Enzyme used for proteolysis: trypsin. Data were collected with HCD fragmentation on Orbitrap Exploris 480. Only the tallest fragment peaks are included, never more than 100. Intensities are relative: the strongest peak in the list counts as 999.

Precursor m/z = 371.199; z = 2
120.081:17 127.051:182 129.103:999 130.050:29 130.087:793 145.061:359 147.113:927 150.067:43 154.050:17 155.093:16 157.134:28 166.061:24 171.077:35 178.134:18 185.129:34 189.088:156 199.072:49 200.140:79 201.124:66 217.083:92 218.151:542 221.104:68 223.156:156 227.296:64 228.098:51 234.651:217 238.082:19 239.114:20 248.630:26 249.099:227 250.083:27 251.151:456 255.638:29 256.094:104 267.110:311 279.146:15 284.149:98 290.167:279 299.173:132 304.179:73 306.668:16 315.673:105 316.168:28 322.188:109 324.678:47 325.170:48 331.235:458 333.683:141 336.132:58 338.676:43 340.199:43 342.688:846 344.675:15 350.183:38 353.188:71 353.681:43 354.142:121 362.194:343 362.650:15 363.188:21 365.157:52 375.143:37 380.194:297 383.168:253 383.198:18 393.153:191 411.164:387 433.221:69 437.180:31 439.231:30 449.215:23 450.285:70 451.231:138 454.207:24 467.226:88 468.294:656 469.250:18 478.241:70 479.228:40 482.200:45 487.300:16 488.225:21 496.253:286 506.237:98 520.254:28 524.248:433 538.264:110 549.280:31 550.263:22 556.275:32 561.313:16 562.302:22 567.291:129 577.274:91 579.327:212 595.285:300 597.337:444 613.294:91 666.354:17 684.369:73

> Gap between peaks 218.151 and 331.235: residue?
The gap comes to 113.084. The residue that fits is leucine or isoleucine (L/I), residue mass 113.084.

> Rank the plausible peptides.
GSEHLAK - confident

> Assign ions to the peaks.
129.103 = y1-H2O, 147.113 = y1, 342.688 = y6++, 130.087 = y1-NH3, 468.294 = y4, 218.151 = y2, 331.235 = y3, 251.151 = int. HL, 597.337 = y5, 524.248 = b5, 411.164 = b4, 145.061 = b2, 362.194 = parent-H2O++, 267.110 = int. EH, 595.285 = b6, 380.194 = int. EHL, 496.253 = a5, 290.167 = y5-H2O++, 383.168 = a4, 249.099 = int. EH-H2O, 234.651 = y4++, 579.327 = y5-H2O, 393.153 = b4-H2O, 127.051 = b2-H2O, 189.088 = int. SE-CO, 223.156 = int. HL-CO, 333.683 = y6-H2O++, 451.231 = int. EHLA, 299.173 = y5++, 567.291 = a6, 354.142 = int. SEH, 322.188 = int. HLA, 256.094 = b3-H2O, 506.237 = b5-H2O, 217.083 = int. SE, 577.274 = b6-H2O, 467.226 = int. SEHL, 200.140 = y2-H2O, 684.369 = y6, 450.285 = y4-H2O, 201.124 = y2-NH3, 336.132 = int. SEH-H2O, 199.072 = int. SE-H2O, 185.129 = int. LA, 157.134 = int. LA-CO, 239.114 = int. EH-CO, 666.354 = y6-H2O

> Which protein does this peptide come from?
Phragmoplastin DRP1A (DRP1A, P42697), residues 279 to 285 (shared; other genes: 1).

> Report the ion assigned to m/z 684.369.
mz=684.369; ion=y6; description=the last 6 residues (SEHLAK), charge 1+